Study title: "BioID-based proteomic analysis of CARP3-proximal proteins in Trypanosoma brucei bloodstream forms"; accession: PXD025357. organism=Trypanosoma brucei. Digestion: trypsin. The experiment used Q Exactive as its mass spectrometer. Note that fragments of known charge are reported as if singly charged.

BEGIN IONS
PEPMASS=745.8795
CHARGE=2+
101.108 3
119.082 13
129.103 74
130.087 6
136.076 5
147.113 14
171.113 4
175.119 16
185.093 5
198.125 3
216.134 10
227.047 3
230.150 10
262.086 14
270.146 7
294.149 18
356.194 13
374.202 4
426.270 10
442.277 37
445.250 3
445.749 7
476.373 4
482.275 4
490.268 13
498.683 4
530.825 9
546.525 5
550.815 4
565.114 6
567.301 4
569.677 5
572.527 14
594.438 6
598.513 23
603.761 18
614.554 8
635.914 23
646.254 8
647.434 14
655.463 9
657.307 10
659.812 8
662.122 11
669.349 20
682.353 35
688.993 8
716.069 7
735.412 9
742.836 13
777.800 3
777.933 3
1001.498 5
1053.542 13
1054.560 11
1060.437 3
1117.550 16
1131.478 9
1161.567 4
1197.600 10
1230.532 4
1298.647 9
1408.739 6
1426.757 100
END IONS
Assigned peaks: 147.113 = y1, 294.149 = y2, 490.268 = y4, 1117.550 = y10, 216.134 = b2, 374.202 = b4, 1001.498 = b10, 1197.600 = b12, 129.103 = y1-H2O, 130.087 = y1-NH3, 230.150 = y2-CH4SO, 426.270 = y4-CH4SO, 198.125 = b2-H2O, 270.146 = b3-NH3, 356.194 = b4-H2O, 101.108 = a1
Putative peptide: KSASPSELNSPVM(ox)K, 90%
Share of listed intensity explained: 28%
Backbone bonds with an ion: 5 of 13
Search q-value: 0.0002
Protein match: Flagellar attachment zone protein 1 conserved domain-containing protein (1F7.250, Q586D0)
Organism: Trypanosoma brucei
Precursor neutral mass: 1489.744 Da